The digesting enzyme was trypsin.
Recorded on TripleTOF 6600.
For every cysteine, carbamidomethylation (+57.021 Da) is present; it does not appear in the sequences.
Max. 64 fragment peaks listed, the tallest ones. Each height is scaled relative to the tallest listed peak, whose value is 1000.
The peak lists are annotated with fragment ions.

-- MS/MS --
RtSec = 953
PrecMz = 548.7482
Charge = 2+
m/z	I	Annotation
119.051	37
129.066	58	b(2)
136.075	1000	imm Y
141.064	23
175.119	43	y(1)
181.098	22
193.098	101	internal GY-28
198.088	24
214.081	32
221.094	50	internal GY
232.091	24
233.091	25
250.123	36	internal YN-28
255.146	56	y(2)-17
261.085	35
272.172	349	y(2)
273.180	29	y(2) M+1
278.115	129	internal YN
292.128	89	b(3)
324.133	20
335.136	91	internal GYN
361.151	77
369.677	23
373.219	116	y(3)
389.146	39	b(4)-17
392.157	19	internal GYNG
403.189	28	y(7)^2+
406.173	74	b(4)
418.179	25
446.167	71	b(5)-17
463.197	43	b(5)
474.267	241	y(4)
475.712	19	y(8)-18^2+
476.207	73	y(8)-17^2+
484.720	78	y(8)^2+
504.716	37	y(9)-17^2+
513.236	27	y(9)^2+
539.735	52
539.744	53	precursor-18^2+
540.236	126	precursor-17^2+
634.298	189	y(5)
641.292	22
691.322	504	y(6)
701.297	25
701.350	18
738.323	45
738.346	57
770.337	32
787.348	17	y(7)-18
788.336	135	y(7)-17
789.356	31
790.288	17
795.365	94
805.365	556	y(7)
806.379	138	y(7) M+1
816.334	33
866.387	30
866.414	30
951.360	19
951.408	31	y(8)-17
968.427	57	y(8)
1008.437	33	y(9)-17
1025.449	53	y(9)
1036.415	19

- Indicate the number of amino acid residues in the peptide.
  It contains 10 residues.

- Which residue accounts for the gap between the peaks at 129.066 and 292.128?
  Spacing 163.062 -> tyrosine (Y), residue mass 163.063.

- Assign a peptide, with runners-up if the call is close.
  AGYNGCTTPR
Posterior probability: 99%

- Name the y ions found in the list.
  y1, y2, y3, y4, y5, y6, y7, y8 and y9.

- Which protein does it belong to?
  Phytocyanin domain-containing protein (VitviT2T_018583, A0ABY9CYG8), residues 74 to 83 (shared; other genes: 1).

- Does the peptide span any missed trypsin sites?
  Missed cleavages: none.

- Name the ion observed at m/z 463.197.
  The signal at m/z 463.197 is annotated b(5): the first 5 residues (AGYNG), charge 1+.